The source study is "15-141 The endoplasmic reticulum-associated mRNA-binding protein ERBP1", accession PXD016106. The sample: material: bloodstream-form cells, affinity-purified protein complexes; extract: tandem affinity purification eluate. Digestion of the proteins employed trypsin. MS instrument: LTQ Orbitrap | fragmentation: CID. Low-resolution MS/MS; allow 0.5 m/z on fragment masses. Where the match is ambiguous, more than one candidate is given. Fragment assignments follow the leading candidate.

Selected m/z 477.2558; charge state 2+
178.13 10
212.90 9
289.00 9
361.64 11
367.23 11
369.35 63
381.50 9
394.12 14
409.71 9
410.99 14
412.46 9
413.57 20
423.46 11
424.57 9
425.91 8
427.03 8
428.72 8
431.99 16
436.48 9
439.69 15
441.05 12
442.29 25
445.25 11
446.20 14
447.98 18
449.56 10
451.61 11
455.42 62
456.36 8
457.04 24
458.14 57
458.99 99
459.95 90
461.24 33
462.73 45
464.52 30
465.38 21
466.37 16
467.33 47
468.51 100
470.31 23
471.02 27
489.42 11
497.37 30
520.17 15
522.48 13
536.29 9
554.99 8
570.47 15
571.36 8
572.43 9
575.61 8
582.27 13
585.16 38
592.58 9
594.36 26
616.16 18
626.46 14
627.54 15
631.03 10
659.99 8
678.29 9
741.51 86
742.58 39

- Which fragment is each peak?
  y3 369.35 | y4 497.37 | y5 626.46 | y6 741.51 | b5 585.16 | precursor-H2O++ 468.51 | y6 13C 742.58

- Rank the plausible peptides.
  LVDEQPPR, 90%

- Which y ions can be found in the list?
  y3, y4, y5 and y6.

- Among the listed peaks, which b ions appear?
  b5.